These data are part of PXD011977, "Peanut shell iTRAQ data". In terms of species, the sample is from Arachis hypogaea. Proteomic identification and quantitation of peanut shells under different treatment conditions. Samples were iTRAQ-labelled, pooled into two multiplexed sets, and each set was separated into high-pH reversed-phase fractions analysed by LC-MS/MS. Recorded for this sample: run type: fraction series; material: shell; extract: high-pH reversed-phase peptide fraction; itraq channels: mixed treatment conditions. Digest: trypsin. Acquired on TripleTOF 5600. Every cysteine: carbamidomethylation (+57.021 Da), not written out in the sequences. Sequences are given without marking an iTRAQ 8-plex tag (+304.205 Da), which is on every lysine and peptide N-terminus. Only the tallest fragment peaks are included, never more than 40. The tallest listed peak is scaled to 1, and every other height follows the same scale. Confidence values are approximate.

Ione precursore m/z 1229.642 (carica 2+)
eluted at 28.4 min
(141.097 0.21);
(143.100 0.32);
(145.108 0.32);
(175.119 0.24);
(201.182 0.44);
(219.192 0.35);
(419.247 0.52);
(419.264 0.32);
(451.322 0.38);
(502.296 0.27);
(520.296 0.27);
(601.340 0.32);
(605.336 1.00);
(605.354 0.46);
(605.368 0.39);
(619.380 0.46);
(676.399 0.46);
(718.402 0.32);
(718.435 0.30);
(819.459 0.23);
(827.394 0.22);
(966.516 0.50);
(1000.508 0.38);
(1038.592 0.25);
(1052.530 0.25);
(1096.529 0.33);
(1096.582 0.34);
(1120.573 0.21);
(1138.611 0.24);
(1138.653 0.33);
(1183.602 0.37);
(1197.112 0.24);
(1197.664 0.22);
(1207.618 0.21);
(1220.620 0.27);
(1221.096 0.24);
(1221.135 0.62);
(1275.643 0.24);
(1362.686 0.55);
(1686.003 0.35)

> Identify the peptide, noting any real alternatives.
NTVGQYESHTAFTLPGLYR (very strong, 99%)

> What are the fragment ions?
605.336 (y5), 1221.135 (p-NH3++), 619.380 (b3), 676.399 (b4), 1183.602 (b8), 718.435 (y6), 520.296 (b2), 1220.620 (p-H2O++), 502.296 (b2-H2O), 1052.530 (b17-NH3++), 175.119 (y1), 1138.611 (y10), 819.459 (y7)